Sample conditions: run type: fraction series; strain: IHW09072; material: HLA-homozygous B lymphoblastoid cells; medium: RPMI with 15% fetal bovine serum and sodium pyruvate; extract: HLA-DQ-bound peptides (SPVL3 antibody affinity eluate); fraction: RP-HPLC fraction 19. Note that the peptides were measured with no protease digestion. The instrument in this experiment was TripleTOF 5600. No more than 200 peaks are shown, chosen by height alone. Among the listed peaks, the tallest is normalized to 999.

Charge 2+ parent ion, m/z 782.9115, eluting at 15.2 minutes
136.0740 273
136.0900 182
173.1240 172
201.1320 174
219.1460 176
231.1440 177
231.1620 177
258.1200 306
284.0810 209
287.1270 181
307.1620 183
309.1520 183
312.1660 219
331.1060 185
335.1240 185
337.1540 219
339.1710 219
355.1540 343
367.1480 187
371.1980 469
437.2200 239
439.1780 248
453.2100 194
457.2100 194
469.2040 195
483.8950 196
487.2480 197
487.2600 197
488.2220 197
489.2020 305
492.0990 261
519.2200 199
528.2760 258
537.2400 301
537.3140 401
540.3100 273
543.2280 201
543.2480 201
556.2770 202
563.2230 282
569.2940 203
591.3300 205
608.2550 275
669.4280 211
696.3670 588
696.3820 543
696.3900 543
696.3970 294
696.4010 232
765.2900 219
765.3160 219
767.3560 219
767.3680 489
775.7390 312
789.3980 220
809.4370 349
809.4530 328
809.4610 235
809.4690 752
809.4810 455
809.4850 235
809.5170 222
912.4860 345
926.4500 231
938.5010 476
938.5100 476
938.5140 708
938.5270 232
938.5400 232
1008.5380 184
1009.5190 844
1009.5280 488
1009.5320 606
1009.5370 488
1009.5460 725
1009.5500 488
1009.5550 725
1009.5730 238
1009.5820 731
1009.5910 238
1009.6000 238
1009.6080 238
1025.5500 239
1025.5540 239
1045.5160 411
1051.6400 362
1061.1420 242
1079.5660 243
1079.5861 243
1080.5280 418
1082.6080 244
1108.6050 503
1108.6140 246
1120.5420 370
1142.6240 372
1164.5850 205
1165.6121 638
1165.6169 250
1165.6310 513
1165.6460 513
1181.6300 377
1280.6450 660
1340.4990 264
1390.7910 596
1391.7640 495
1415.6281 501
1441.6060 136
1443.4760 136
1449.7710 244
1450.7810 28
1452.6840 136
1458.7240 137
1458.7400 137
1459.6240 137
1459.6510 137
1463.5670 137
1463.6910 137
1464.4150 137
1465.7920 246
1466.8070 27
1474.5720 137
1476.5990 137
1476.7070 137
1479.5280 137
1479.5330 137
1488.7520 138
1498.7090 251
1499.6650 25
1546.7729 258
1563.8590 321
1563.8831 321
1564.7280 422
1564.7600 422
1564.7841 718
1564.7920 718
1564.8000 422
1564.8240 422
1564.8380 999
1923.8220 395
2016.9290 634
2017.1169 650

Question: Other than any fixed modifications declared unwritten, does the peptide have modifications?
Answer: No, none to report.

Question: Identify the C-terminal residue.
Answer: P, that is, proline.

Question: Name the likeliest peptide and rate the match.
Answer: VGQDGVAELGVRPGGGP
Confidence: 99%
Not ruled out: none

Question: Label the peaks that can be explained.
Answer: [(287.1270, "y4"), (540.3100, "y6"), (696.3820, "y8"), (809.4610, "y9"), (938.5010, "y10"), (1009.5460, "y11"), (1108.6140, "y12"), (1165.6310, "y13"), (1280.6450, "y14"), (1465.7920, "y16"), (457.2100, "b5"), (556.2770, "b6"), (926.4500, "b10"), (1025.5500, "b11"), (1181.6300, "b12"), (591.3300, "b12(2+)"), (1449.7710, "b16"), (696.3670, "y15-17(2+)"), (439.1780, "b5-18"), (1008.5380, "b11-17"), (1164.5850, "b12-17"), (528.2760, "a6"), (1564.8240, "precursor"), (1450.7810, "b16+i"), (1466.8070, "y16+i")]

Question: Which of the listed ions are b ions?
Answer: b5, b6, b10, b11, b12 and b16.

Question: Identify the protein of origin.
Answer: Immunoglobulin superfamily member 8 (IGSF8, Q969P0), residues 500 to 516.

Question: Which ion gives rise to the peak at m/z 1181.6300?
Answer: The peak at m/z 1181.6300 is assigned to b12, which represents the first 12 residues (VGQDGVAELGVR), charge 1+.